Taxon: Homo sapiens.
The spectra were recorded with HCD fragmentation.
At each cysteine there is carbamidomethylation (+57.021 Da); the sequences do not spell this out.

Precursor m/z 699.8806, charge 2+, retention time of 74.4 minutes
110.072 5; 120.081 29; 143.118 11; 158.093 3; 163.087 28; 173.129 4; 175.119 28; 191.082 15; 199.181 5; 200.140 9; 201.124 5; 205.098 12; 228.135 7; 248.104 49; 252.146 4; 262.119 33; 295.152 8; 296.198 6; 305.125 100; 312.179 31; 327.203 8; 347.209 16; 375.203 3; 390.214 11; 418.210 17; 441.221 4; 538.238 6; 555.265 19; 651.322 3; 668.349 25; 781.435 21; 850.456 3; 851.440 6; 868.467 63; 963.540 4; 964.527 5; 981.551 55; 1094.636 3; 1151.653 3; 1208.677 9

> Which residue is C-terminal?
Residue: arginine (R).

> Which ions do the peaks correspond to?
- H immonium, 110.072
- F immonium, 120.081
- y1-NH3, 158.093
- a1, 163.087
- internal LS-CO, 173.129
- y1, 175.119
- b1, 191.082
- internal IN-CO, 200.140
- internal LS, 201.124
- internal IN, 228.135
- b2, 248.104
- y2-NH3, 295.152
- b3, 305.125
- y2, 312.179
- a4, 390.214
- b4, 418.210
- y3, 441.221
- y4-NH3, 538.238
- y4, 555.265
- y5-NH3, 651.322
- y5, 668.349
- y6, 781.435
- y7-H2O, 850.456
- y7-NH3, 851.440
- y7, 868.467
- y8-H2O, 963.540
- y8-NH3, 964.527
- y8, 981.551
- y9, 1094.636
- y10, 1151.653
- y11, 1208.677

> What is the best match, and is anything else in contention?
(+43.01)-FGGILSLINEHR
Confidence: almost certain
Other contenders: n/a

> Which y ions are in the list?
y1, y2, y3, y4, y5, y6, y7, y8, y9, y10 and y11.